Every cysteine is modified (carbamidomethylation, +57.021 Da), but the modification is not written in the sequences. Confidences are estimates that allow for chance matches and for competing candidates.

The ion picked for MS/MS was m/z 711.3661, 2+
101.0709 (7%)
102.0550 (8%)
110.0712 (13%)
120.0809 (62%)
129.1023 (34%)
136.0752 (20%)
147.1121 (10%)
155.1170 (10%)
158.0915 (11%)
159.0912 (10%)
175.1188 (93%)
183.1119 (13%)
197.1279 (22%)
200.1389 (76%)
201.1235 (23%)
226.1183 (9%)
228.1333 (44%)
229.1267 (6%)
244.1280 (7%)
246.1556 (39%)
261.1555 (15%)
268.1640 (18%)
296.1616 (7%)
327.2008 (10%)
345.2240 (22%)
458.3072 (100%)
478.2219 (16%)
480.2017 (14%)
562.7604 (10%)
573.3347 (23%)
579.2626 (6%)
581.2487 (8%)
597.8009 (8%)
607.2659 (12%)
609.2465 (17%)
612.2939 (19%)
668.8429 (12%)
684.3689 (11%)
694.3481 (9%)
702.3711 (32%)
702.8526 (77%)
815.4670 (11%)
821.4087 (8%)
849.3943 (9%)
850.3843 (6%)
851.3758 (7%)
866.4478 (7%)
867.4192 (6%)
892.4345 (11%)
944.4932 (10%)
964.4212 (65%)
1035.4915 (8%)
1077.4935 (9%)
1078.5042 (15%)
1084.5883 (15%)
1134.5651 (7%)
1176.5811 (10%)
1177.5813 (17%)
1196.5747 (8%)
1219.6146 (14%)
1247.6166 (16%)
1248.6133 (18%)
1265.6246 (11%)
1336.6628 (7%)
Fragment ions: y1 +R at 175.1188, y2 +A at 246.1556, y3 +V at 345.2240, y4 +L at 458.3072, y5 +D at 573.3347, y6 +E at 702.3711, y7 +I at 815.4670, y8 +E at 944.4932, y10^2 +VE(na) at 597.8009, b2 +NI at 228.1333, b3 +V at 327.2008, b4 +E(na) at 478.2219, b5 +E at 607.2659, b7 +IE at 849.3943, b8 +D at 964.4212, b9 +L at 1077.4935, b10 +V at 1176.5811, b11 +A at 1247.6166, y1-17 at 158.0915, y2-17 at 229.1267, y6-18 at 684.3689, y9-17 at 1078.5042, y10-17 at 1177.5813, a2 at 200.1389, a11 at 1219.6146, parent-17^2 at 702.8526, Imm-E at 102.0550, b11 M+1 at 1248.6133
Proposed peptide: NIVEEIEDLVAR with a sodium ion in place of a proton (+21.982 Da); the site is not settled
Estimated confidence: 0.90
Next best: none in contention
Species: Mus musculus
Precursor neutral mass: 1420.718 Da

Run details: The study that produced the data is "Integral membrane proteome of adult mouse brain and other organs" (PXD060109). The sample derives from Mus musculus. Experimental condition: genotype: wild type; material: spleen; extract: integral membrane fraction (carbonate-extracted); time: adult. Proteolysis: trypsin.